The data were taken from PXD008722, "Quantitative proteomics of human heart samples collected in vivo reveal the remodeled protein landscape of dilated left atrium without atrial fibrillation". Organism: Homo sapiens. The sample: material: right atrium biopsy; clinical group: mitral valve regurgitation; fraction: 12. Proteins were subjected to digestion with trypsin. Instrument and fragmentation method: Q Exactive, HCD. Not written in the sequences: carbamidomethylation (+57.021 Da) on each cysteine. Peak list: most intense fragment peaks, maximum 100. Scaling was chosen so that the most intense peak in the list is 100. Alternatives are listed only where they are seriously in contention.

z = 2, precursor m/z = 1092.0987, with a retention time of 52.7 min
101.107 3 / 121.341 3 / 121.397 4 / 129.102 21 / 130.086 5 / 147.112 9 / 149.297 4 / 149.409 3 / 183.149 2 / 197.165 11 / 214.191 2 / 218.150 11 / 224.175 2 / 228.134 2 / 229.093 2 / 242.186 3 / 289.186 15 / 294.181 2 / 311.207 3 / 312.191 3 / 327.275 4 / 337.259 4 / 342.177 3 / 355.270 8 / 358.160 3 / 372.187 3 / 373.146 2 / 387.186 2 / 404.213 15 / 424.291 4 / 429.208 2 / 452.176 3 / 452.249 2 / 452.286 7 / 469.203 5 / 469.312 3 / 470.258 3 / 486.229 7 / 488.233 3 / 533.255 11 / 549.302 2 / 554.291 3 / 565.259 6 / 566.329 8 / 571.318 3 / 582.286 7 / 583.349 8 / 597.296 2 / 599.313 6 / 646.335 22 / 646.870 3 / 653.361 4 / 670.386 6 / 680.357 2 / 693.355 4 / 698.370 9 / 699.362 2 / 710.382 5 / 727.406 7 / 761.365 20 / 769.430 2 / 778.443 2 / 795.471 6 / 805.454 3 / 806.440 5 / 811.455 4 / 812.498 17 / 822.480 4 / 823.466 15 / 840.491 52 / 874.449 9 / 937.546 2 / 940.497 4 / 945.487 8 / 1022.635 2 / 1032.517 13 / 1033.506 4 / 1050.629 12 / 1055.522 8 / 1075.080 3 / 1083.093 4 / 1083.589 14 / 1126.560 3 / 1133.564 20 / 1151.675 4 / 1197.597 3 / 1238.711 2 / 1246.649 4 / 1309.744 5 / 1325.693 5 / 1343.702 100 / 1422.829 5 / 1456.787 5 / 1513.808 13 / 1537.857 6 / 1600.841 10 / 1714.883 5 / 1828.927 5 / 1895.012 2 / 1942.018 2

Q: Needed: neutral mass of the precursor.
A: (m/z − 1.00728) × 2 = 2182.183 Da.

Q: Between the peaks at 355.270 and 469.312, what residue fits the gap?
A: The peaks are 114.042 apart, matching asparagine (N) with residue mass 114.043.

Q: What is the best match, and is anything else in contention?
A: KILNNSGLPITSAIDLEDAAK - 99%

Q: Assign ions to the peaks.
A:
- a1, 101.107
- y1-H2O, 129.102
- y1-NH3, 130.086
- y1, 147.112
- a2, 214.191
- y2, 218.150
- b2-H2O, 224.175
- internal LN, 228.134
- internal NN, 229.093
- b2, 242.186
- y3, 289.186
- internal PIT-H2O, 294.181
- internal PIT, 312.191
- a3, 327.275
- b3-H2O, 337.259
- internal LNN, 342.177
- b3, 355.270
- internal DLE, 358.160
- internal NSGL, 372.187
- internal NNSG, 373.146
- y4-NH3, 387.186
- y4, 404.213
- internal LNNS, 429.208
- b4-NH3, 452.286
- b4, 469.312
- internal PITSA, 470.258
- y5, 533.255
- b5-NH3, 566.329
- b5, 583.349
- y6, 646.335
- b6-NH3, 653.361
- b6, 670.386
- b7-NH3, 710.382
- b7, 727.406
- y7, 761.365
- b15++, 769.430
- a8, 812.498
- b8-H2O, 822.480
- b8-NH3, 823.466
- b8, 840.491
- y8, 874.449
- b9, 937.546
- y9, 945.487
- a10, 1022.635
- y10, 1032.517
- b10, 1050.629
- parent-H2O++, 1083.093
- parent-NH3++, 1083.589
- y11, 1133.564
- b11, 1151.675
- b12, 1238.711
- y12, 1246.649
- b13, 1309.744
- y13-H2O, 1325.693
- y13, 1343.702
- b14, 1422.829
- y14, 1456.787
- y15, 1513.808
- b15, 1537.857
- y16, 1600.841
- y17, 1714.883
- y18, 1828.927
- b18, 1895.012
- y19, 1942.018

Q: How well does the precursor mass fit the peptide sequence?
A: The theoretical value, m/z 1092.0995, yields a relative error of -0.8 ppm.

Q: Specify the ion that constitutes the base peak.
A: m/z 1343.702 is identified as y13, representing the last 13 residues (PITSAIDLEDAAK), charge 1+.